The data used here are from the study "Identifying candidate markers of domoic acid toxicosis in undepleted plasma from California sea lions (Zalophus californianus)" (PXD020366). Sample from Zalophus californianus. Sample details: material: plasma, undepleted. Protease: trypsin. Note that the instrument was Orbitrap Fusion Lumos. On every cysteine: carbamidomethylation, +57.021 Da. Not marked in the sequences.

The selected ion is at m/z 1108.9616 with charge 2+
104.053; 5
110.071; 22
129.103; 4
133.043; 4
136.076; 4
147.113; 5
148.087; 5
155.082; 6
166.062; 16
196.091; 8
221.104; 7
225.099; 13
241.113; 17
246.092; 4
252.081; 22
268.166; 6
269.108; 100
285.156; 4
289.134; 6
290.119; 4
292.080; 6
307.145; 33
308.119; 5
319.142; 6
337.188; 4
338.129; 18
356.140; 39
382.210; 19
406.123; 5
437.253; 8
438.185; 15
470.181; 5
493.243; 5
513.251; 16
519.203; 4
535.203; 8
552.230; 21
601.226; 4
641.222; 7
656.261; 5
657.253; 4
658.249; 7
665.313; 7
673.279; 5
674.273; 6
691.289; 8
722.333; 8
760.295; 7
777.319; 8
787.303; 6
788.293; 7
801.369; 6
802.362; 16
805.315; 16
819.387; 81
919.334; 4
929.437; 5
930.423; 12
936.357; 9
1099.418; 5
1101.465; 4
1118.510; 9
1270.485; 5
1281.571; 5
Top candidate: MHSMNGFMYGNQPGLNMCK, probability 0.99
Mods: only the fixed ones; Monoisotopic mass: 2215.9094 Da; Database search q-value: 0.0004; Protein match: Ceruloplasmin (LOC113918504, A0A6J2CL08); Species: Zalophus californianus; Observed mass: 2215.909 Da; Order not fixed by the main ion series: M1-H2, M4-N5, G10-N11
What each peak is: imm(M) (104.053), imm(H) (110.071), y_1-H2O+ (129.103), imm(C(cam)) (133.043), imm(Y) (136.076), y_1+ (147.113), internal-PG (155.082), internal-HS (225.099), a_2+ (241.113), internal-MN (246.092), internal-PGL (268.166), b_2+ (269.108), internal-GLN (285.156), y_2-H2O+ (289.134), y_2-NH3+ (290.119), internal-MC (292.080), y_2+ (307.145), internal-NGF (319.142), b_3-H2O+ (338.129), b_3+ (356.140), internal-PGLN (382.210), internal-NMC (406.123), y_3+ (438.185), internal-HSMN (470.181), internal-PGLNM (513.251), y_4-NH3+ (535.203), y_4+ (552.230), b_5+ (601.226), b_6-NH3+ (641.222), b_6+ (658.249), y_5+ (665.313), internal-PGLNMC (673.279), y_6+ (722.333), a_7+ (777.319), b_7-H2O+ (787.303), b_7-NH3+ (788.293), y_7-NH3+ (802.362), b_7+ (805.315), y_7+ (819.387), b_8-NH3+ (919.334), y_8-NH3+ (930.423), b_8+ (936.357), b_9+ (1099.418), y_10+ (1118.510), b_11+ (1270.485), y_11+ (1281.571)